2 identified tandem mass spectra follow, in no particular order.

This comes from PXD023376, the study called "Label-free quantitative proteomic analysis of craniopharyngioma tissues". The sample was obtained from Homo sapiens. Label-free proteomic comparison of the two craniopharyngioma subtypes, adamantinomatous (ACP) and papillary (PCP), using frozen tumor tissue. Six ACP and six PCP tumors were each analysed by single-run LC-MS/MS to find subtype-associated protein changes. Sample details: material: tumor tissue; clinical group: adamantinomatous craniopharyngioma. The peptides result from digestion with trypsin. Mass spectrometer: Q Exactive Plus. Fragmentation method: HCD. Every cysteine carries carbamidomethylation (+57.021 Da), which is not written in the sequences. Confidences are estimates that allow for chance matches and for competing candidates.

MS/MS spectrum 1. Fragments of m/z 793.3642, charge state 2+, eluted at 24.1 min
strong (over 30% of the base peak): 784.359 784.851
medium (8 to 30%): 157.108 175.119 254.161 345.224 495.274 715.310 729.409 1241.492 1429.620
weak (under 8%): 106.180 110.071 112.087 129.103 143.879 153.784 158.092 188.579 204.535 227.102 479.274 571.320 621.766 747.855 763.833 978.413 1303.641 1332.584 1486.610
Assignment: RPPQECCSPELGR
Confidence: very high
Peak assignments: 175.119 y1 +R, 345.224 y3 +LG, 571.320 y5 +PE, 978.413 y8 +CCS, 1429.620 y12, 715.310 y12^2, 254.161 b2 +RP, 479.274 b4 +PQ, 1241.492 b10, 157.108 y1-18, 158.092 y1-17, 784.359 parent-18^2, 784.851 parent-17^2, 227.102 int(PE), 112.087 imm. R-17

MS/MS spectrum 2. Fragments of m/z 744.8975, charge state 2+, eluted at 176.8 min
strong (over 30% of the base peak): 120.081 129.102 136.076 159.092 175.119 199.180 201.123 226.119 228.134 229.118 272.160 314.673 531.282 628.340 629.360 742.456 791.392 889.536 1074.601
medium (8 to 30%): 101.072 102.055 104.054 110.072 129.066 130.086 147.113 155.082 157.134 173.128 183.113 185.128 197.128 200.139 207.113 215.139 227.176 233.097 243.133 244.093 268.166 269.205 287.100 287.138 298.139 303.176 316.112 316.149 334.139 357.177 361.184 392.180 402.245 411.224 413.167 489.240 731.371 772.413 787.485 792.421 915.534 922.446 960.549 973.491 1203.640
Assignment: GDLENAFLNLVQR
Confidence: very high
Peak assignments: 175.119 y1 +R, 303.176 y2 +Q, 402.245 y3 +V, 742.456 y6 +LNL, 889.536 y7 +F, 960.549 y8 +A, 1074.601 y9 +N, 1203.640 y10 +E, 357.177 int(LEN), 101.072 imm. Q, 102.055 imm. E, 120.081 imm. F